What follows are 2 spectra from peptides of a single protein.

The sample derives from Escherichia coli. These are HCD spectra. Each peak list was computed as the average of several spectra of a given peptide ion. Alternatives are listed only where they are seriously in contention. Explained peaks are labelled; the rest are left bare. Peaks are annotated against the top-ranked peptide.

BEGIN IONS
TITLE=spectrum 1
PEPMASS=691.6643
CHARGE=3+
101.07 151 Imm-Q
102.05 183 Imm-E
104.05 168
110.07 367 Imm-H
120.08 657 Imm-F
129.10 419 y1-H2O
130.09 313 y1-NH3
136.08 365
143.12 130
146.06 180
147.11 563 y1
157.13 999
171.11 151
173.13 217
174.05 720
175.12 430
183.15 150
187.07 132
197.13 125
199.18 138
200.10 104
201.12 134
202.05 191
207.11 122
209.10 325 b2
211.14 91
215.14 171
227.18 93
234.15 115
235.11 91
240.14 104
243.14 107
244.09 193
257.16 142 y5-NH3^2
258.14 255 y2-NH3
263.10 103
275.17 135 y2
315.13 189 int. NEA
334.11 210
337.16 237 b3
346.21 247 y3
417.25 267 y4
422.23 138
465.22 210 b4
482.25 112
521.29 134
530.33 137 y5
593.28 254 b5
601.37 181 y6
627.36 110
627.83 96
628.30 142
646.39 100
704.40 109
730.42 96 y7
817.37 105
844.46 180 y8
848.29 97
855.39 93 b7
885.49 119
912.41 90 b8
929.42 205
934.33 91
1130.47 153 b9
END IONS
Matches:
- AHQQQFDGW(+31.99)VNEALAAQK [high, 99%]

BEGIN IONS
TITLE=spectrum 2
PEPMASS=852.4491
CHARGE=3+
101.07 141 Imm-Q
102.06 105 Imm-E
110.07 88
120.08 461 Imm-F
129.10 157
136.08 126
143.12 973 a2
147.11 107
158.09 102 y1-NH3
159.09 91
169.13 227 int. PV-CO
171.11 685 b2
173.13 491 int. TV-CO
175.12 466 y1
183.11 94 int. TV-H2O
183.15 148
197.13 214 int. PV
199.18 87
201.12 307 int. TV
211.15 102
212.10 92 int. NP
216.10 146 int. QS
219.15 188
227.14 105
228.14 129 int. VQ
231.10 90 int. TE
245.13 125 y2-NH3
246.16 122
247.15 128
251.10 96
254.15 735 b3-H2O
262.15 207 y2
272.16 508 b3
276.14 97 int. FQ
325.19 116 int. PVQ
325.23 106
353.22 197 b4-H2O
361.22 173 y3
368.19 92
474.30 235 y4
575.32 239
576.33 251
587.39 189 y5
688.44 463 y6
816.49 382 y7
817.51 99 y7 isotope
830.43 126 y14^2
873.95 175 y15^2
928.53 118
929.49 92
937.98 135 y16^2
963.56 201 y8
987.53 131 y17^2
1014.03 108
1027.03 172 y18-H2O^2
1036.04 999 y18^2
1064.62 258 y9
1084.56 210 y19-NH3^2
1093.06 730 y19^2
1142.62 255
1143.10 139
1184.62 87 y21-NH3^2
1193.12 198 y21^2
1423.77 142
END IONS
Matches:
- GITVNPVQSTITEETFQTLLVSR plus a sodium ion in place of a proton (+21.982 Da), site not determined [high, 99%]

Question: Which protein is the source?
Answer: Glycine betaine/proline betaine-binding periplasmic protein (proX, P0AFM2).

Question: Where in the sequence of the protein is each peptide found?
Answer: GITVNPVQSTITEETFQTLLVSR (28-50), AHQQQFDGWVNEALAAQK (313-330).

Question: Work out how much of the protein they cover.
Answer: 41 of the 330 residues, or 12%.